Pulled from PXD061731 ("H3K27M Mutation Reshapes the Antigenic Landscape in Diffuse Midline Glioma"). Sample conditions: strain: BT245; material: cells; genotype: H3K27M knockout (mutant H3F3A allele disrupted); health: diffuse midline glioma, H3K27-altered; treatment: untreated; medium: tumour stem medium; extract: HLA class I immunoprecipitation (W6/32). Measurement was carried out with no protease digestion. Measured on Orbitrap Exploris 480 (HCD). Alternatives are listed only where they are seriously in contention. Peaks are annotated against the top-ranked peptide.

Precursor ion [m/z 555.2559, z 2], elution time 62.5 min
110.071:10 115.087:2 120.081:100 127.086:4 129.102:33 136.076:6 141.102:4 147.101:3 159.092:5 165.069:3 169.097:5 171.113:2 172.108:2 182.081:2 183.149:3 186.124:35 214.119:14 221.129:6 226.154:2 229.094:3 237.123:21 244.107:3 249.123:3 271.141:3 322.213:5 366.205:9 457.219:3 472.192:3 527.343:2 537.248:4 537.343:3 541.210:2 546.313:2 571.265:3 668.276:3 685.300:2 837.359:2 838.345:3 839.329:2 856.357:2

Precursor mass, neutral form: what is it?
That works out to 1108.497 Da: (m/z − 1.00728) × 2.

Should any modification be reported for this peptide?
No modifications to list.

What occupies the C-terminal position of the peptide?
A, alanine.

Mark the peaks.
120.081 = F immonium, 159.092 = W immonium, 186.124 = a2, 214.119 = b2, 221.129 = internal-TF-CO, 229.094 = internal-NN, 237.123 = y2, 244.107 = internal-GW, 249.123 = internal-TF, 271.141 = b3, 457.219 = b4, 472.192 = internal-GWNN, 571.265 = b5, 668.276 = b6-NH3, 685.300 = b6, 856.357 = b8-NH3

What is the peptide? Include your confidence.
NVGWNNSTFA
Confidence in the match: confident
Other possibilities: -

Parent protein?
Macrophage migration inhibitory factor (MIF, P14174), residues 106 to 115.

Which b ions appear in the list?
b2, b3, b4, b5 and b6.